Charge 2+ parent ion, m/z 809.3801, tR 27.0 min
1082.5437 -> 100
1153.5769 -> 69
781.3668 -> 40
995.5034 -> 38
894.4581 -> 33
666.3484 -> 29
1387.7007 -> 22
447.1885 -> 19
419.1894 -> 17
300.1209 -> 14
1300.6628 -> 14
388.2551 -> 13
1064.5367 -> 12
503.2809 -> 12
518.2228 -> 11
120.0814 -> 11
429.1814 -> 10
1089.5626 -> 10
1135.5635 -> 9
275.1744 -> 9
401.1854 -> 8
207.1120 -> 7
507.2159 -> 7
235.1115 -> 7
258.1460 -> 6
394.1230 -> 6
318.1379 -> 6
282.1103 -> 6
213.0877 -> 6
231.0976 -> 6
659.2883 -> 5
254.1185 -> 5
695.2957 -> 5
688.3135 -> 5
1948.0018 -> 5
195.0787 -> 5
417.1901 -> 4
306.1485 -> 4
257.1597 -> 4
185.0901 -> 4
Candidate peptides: no reliable match
Observed mass: 1616.746 Da

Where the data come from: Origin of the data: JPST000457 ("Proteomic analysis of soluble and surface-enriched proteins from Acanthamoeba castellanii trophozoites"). Recorded for this sample: organism: Acanthamoeba castellanii; material: trophozoite cells; method: SDS-PAGE gel bands, nanoESI LC-MS/MS. The peptides come from proteins digested with trypsin.